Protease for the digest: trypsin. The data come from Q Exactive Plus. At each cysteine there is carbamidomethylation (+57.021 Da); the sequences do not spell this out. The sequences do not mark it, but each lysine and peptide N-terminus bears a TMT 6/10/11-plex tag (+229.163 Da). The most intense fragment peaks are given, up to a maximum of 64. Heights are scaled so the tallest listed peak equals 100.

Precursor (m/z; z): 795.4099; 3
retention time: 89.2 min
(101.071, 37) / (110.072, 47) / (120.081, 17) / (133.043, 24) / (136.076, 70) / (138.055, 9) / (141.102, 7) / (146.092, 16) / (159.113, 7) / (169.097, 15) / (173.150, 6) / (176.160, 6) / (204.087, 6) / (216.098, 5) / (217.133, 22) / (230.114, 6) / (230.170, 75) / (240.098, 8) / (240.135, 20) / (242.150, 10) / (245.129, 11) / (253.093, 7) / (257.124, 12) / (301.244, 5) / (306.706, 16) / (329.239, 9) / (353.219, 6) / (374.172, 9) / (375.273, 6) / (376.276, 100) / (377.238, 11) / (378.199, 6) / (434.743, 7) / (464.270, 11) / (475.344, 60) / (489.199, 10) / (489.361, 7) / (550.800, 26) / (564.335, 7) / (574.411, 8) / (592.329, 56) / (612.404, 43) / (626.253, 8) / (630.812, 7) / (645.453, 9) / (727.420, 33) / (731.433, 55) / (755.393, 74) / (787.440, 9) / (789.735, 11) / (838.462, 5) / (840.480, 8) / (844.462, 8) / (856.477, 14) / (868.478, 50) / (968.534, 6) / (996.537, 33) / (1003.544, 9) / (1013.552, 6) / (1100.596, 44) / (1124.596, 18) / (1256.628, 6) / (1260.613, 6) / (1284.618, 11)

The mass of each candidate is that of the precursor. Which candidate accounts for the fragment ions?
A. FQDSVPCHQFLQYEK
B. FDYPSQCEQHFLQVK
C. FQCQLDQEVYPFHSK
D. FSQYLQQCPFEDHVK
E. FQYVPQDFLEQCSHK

Answer: D
Matched b and y ion counts: 2 for A, 3 for B, 2 for C, 18 for D and 2 for E.

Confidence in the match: very strong, 99%
Peak labels:
- y1, 376.276
- y2, 475.344
- y3, 612.404
- y3^2, 306.706
- y5, 856.477
- y6, 1003.544
- y7, 1100.596
- y7^2, 550.800
- y8, 1260.613
- y8^2, 630.812
- b1, 377.238
- b2, 464.270
- b3, 592.329
- b4, 755.393
- b5, 868.478
- b6, 996.537
- b7, 1124.596
- b8, 1284.618
- y5-H2O, 838.462
- a3, 564.335
- a5, 840.480
- a8, 1256.628
- p-NH3^3, 789.735
- int SQ, 216.098
- int PF-CO, 217.133
- int LQ, 242.150
- int PF, 245.129
- int DH, 253.093
- int QQ, 257.124
- int PFE, 374.172
- int PFED, 489.199
- int PFEDH, 626.253
- immonium Q, 101.071
- immonium H, 110.072
- immonium F, 120.081
- immonium C(cam), 133.043
- immonium Y, 136.076
- whole tag, 230.170